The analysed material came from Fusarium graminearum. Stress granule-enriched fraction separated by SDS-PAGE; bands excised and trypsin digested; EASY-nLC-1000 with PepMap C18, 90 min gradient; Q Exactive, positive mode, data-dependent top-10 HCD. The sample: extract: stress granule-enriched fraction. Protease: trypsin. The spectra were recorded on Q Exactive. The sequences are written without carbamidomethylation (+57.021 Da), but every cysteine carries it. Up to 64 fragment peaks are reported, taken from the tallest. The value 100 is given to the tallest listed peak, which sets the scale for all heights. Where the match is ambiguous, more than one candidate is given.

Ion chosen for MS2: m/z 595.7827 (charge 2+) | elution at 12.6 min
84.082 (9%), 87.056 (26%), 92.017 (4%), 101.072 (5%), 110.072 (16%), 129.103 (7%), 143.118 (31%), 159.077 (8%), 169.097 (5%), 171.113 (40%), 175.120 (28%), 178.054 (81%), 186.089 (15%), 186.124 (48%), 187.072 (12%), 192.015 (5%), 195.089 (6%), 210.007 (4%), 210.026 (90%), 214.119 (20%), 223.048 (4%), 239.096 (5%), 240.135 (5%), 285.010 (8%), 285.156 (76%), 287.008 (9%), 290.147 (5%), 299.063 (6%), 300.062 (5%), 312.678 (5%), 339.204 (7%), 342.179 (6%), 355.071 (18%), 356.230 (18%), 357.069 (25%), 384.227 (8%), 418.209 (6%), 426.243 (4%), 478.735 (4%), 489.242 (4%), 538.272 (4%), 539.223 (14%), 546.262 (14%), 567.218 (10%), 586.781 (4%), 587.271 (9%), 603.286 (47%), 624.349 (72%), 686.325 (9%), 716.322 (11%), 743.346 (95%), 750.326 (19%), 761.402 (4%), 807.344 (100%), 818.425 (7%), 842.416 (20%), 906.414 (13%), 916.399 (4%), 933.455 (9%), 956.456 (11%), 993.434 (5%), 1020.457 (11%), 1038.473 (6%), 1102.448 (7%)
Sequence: VANVGM[Oxidation]GGAQDR, probability 0.99
Modified residues: oxidation on M6 | Calculated monoisotopic mass: 1189.5510 Da | Mass error: -0.1 ppm | Share of listed intensity explained: 52% | Bond coverage: 10 of 11 | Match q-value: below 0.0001 | From protein: Eukaryotic translation initiation factor 3 subunit M (FUG_LOCUS425951, A0A4U9FCH6) | Position in protein: 406-417 | Observed mass: 1189.551 Da | Order not fixed by the main ion series: V1-A2
Peak annotations: 807.344 y8 | 743.346 y8-CH4SO | 285.156 b3 | 603.286 y6 | 171.113 b2 | 143.118 a2 | 175.120 y1 | 87.056 imm N | 842.416 y9-CH4SO | 750.326 y7 | 356.230 a4 | 186.089 GGA internal | 546.262 y5 | 906.414 y9 | 956.456 y10-CH4SO | 1020.457 y10 | 686.325 y7-CH4SO | 587.271 precursor-NH3++ | 384.227 b4 | 342.179 ANVG internal | 418.209 y3 | 101.072 imm Q | 290.147 y2 | 586.781 precursor-H2O++ | 489.242 y4